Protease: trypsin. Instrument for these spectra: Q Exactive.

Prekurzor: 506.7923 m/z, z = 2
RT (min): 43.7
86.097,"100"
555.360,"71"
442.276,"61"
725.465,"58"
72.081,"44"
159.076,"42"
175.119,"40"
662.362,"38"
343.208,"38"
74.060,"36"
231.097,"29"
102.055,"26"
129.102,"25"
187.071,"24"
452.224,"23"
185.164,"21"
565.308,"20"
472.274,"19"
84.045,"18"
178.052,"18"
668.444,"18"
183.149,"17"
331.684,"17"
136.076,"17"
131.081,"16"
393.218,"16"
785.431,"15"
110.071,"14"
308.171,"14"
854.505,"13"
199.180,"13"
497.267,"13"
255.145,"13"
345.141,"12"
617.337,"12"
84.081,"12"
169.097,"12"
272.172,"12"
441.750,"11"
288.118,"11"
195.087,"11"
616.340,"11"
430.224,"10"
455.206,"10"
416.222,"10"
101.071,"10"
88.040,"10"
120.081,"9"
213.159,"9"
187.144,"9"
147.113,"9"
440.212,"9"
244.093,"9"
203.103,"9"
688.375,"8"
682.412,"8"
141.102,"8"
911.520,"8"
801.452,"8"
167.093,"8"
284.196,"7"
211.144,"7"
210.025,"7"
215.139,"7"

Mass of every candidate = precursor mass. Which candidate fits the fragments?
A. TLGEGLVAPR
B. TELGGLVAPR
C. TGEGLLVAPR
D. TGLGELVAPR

C (TGEGLLVAPR).

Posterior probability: 0.99
Marked peaks:
ion	m/z
y1	175.119
y2	272.172
y3	343.208
y4	442.276
y5	555.360
y6	668.444
y7	725.465
y8	854.505
y9	911.520
b2	159.076
b3	288.118
b4	345.141
y2-NH3	255.145
b5-H2O	440.212
a1	74.060
a2	131.081
AP-CO internal	141.102
AP internal	169.097
LV-CO internal	185.164
GE internal	187.071
LV internal	213.159
GEG internal	244.093
GLL internal	284.196
immonium V	72.081
immonium E-H2O	84.045
immonium L/I	86.097
immonium E	102.055